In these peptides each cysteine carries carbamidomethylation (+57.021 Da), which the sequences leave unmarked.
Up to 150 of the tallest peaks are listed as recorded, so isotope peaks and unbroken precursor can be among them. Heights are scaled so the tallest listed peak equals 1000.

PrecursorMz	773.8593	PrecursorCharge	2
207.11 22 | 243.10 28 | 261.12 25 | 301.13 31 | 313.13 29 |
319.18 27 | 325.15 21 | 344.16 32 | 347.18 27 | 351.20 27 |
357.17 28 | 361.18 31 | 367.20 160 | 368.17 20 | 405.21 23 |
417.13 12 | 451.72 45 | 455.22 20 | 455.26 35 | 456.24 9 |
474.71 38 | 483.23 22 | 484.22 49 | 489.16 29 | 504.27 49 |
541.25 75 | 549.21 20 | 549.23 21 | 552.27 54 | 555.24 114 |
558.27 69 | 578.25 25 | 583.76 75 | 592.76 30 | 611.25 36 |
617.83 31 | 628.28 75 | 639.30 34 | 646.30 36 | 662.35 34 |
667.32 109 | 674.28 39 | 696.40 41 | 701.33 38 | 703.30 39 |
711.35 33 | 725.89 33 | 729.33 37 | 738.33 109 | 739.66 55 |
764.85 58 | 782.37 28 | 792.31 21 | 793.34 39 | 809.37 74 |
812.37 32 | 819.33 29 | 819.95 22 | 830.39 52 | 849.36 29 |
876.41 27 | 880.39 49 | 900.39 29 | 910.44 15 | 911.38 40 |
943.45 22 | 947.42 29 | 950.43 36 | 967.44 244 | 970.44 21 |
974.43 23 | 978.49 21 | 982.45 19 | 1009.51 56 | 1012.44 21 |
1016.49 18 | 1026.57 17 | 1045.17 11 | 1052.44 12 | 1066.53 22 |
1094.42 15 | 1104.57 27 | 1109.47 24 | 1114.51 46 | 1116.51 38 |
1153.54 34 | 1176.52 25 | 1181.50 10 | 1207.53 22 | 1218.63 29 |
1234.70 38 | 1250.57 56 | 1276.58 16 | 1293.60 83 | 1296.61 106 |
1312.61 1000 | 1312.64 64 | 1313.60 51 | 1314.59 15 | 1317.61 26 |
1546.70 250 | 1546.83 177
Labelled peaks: 367.20 y3 +YGK, 667.32 y5 +YH, 830.39 y6 +Y, 967.44 y7 +H, 484.22 y7++, 1114.51 y8 +F, 1312.61 y10 +PT, 738.33 y11++ +Y, 880.39 b7, 950.43 y7-NH3, 729.33 y11-H2O++, 207.11 a2, 764.85 precursor-H2O++, 1546.70 precursor, 483.23 PTFH internal, 646.30 PTFHY internal, 1313.60 y10 M+1
ID: AYPTFHYYHYGK
How sure: 99%
Molecular formula: C77H95N17O18 | Calculated monoisotopic mass: 1545.7041 Da | Bonds covered: 7 of 11 | Taxon: Mus musculus | Measured neutral mass: 1545.704 Da | Order not shown by the fragments: P3-T4, Y8-H9, Y10-K12

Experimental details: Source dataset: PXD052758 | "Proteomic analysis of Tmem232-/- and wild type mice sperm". The sample was obtained from Mus musculus. Conditions of this sample: material: sperm from caudal epididymis; time: 8 weeks old; multiplexed genotypes: Tmem232 knockout and wild type. Digested with trypsin. Acquired on timsTOF Pro. Charge deconvolution was applied to those fragments whose charge was readable.